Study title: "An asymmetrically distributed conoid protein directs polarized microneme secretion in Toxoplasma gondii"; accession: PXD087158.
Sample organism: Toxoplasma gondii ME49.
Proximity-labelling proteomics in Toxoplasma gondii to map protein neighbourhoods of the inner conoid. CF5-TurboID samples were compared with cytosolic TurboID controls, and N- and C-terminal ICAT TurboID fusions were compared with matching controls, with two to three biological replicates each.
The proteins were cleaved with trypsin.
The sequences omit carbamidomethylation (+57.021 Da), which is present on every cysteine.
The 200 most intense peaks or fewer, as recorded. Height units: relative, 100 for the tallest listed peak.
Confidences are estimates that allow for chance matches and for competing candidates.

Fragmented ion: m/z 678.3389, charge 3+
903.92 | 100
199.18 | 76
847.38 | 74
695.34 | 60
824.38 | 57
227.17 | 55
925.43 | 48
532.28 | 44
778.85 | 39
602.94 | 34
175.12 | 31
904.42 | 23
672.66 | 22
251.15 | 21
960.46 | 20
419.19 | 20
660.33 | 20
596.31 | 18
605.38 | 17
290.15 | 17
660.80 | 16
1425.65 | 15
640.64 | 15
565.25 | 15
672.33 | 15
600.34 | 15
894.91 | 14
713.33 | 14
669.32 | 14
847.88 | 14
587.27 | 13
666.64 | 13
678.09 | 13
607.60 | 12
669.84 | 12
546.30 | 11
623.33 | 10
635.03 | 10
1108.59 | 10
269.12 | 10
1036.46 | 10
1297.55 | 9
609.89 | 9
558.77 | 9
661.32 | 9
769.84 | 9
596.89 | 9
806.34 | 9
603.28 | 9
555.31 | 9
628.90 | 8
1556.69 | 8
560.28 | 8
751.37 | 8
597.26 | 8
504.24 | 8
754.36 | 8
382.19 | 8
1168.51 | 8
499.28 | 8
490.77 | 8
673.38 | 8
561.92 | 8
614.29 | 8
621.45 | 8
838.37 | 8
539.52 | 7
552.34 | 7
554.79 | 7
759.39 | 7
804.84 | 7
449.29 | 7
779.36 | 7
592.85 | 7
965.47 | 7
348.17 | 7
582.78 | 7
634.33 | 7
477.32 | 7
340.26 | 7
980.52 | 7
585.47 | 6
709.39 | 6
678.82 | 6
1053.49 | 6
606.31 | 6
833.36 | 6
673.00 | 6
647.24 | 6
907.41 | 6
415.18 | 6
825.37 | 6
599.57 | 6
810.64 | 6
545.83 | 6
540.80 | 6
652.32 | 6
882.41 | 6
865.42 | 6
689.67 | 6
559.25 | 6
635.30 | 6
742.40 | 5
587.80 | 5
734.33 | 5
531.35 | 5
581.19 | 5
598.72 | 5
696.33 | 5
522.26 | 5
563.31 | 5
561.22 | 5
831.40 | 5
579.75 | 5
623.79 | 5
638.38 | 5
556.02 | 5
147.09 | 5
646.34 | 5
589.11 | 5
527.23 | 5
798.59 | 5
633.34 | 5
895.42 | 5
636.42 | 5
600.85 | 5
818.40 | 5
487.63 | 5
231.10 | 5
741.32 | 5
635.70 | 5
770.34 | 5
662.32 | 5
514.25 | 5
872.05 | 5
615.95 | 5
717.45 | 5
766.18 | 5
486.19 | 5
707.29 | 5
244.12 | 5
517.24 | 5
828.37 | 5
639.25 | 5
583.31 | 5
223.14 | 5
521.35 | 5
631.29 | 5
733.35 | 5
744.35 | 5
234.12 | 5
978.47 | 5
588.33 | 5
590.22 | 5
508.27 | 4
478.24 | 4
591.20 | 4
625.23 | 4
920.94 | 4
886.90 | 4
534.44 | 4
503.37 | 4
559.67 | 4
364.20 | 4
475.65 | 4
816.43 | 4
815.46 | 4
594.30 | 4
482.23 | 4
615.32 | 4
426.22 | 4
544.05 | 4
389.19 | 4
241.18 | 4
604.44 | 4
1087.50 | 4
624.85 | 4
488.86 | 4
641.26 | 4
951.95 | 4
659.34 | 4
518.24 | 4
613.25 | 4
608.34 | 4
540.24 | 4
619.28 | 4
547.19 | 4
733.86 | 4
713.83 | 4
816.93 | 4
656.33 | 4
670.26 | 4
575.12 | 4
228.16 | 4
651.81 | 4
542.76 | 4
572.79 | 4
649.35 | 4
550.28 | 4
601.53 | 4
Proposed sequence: IILHMKEDQTEYLEDR
Est. probability: 99%
Other candidates: none
Modified residues: none; Elemental formula: C88H141N23O30S; Intensity explained: 54%; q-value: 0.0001; Source protein: Heat shock protein HSP90 (HSP90, A0A125YVB7); Protein positions: 175-190; Neutral mass: 2031.995 Da; Order taken from the database: none
Fragment annotation: 175.12 = y1, 199.18 = a2, 227.17 = b2, 231.10 = int TE, 251.15 = int LH, 290.15 = y2, 340.26 = b3, 348.17 = y5²⁺, 382.19 = int LHM, 419.19 = y3, 477.32 = b4, 490.77 = b8²⁺, 532.28 = y4, 554.79 = b9²⁺, 565.25 = y13³⁺, 596.31 = b10-H2O²⁺, 602.94 = y14³⁺, 603.28 = y14³⁺ isotope, 640.64 = y15³⁺, 669.84 = b11²⁺, 672.33 = precursor-H2O³⁺, 672.66 = precursor-NH3³⁺, 673.00 = precursor-NH3³⁺ isotope, 695.34 = y5, 713.33 = y11²⁺, 713.83 = y11²⁺ isotope, 751.37 = b12²⁺, 769.84 = y12-H2O²⁺, 778.85 = y12²⁺, 779.36 = y12²⁺ isotope, 824.38 = y6, 838.37 = y13-H2O²⁺, 847.38 = y13²⁺, 847.88 = y13²⁺ isotope, 894.91 = y14-H2O²⁺, 895.42 = y14-H2O²⁺ isotope, 903.92 = y14²⁺, 904.42 = y14²⁺ isotope, 907.41 = y7-H2O, 920.94 = b15-H2O²⁺, 925.43 = y7, 951.95 = y15-NH3²⁺, 960.46 = y15²⁺, 980.52 = b8, 1036.46 = y8-NH3, 1053.49 = y8, 1108.59 = b9, 1168.51 = y9, 1297.55 = y10, 1425.65 = y11, 1556.69 = y12